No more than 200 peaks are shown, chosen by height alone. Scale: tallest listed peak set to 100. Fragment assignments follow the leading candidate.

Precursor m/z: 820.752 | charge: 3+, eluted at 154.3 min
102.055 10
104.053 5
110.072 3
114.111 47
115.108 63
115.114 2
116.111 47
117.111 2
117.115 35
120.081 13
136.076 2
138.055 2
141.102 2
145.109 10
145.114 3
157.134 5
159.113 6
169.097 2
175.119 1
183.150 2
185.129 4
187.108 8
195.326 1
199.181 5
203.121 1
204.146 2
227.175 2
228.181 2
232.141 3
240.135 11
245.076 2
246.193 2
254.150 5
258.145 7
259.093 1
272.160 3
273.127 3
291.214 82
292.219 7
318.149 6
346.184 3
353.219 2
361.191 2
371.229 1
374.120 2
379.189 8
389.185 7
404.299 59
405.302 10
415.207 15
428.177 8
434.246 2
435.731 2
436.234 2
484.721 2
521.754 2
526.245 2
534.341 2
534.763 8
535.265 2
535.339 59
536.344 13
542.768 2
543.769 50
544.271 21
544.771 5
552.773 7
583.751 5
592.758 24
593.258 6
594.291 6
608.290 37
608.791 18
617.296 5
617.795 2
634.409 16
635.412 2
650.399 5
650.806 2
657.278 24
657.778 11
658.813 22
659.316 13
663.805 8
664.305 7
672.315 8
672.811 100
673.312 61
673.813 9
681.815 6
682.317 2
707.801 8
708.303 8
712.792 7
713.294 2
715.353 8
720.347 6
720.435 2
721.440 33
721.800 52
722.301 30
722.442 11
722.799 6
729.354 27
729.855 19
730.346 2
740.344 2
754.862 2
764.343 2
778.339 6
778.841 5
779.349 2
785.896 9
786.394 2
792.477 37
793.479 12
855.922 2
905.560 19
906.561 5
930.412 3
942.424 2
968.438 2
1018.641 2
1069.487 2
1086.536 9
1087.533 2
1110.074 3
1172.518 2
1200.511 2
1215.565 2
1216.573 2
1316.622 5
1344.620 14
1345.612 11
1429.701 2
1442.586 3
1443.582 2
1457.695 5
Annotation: imm E (102.06), imm M (104.05), tag reporter (114.11), tag reporter (115.11), tag reporter (115.11), tag reporter (116.11), tag reporter (117.11), tag reporter (117.12), whole tag (145.11), internal-LA-CO (157.13), internal-SV-CO (159.11), internal-SV-H2O (169.10), internal-LA (185.13), internal-SV (187.11), internal-IL-CO (199.18), a1 (204.15), internal-IL (227.18), b1 (232.14), internal-ASV-H2O (240.14), internal-DE (245.08), internal-LAS-H2O (254.15), internal-ASV (258.15), internal-EE (259.09), internal-LAS (272.16), y1 (291.21), y1 M+1 (292.22), internal-SVM (318.15), b2 (346.18), internal-LASV (371.23), internal-DEE (374.12), b6-H3PO4^2+ (379.19), internal-ASVM (389.19), y2 (404.30), y2 M+1 (405.30), b3-H3PO4 (415.21), b6^2+ (428.18), b7-H3PO4^2+ (435.73), b7-H3PO4^2+ M+1 (436.23), b7^2+ (484.72), y3 (535.34), y3 M+1 (536.34), b9-H3PO4^2+ (543.77), b9-H3PO4^2+ M+1 (544.27), b9-H3PO4^2+ M+2 (544.77), b9-H2O^2+ (583.75), b9^2+ (592.76), b9^2+ M+1 (593.26), b10-H3PO4^2+ (608.29), b10-H3PO4^2+ M+1 (608.79), y4 (634.41), y4 M+1 (635.41), b10^2+ (657.28), b10^2+ M+1 (657.78), b11-H3PO4^2+ (672.81), b11-H3PO4^2+ M+1 (673.31), b11-H3PO4^2+ M+2 (673.81), b11-H2O^2+ (712.79), b11-H2O^2+ M+1 (713.29), y5 (721.44), b11^2+ (721.80), b11^2+ M+1 (722.30), y5 M+1 (722.44), b11^2+ M+2 (722.80), b12-H3PO4^2+ (729.35), b12-H3PO4^2+ M+1 (729.86), b12^2+ (778.34), b12^2+ M+1 (778.84), b12^2+ M+2 (779.35), b13-H3PO4^2+ (785.90), b13-H3PO4^2+ M+1 (786.39), y6 (792.48), y6 M+1 (793.48), y7 (905.56), y7 M+1 (906.56), b7 (968.44), y8 (1018.64), b8 (1069.49), b9-H3PO4 (1086.54), b9-H3PO4 M+1 (1087.53), b10-H3PO4 (1215.57), b10-H3PO4 M+1 (1216.57), b11-H3PO4 (1344.62), b11-H3PO4 M+1 (1345.61), b11 (1442.59), b11 M+1 (1443.58), b12-H3PO4 (1457.70)
Top candidate: (+144.10)-SNS(+79.97)GRELTDEEILASVMIK(+144.10) - very high, 98%
Modifications: an iTRAQ 4-plex tag on the N-terminus, phosphorylation on S3 and an iTRAQ 4-plex tag on K19; Elemental formula: C95[13C]6H175N26[15N]2O38PS; Monoisotopic mass: 2459.2222 Da; Protein match: WD repeat-containing protein 44 (Wdr44, Q6NVE8); Residues: 344-362; Measured neutral mass: 2459.234 Da; Order not fixed by the main ion series: S3-E6

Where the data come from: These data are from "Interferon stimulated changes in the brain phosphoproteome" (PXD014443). Origin (species): Mus musculus. Conditions of this sample: material: primary astrocytes; extract: singly phosphorylated peptides; fraction: 2. The peptides come from proteins digested with trypsin. The instrument in this experiment was Q Exactive.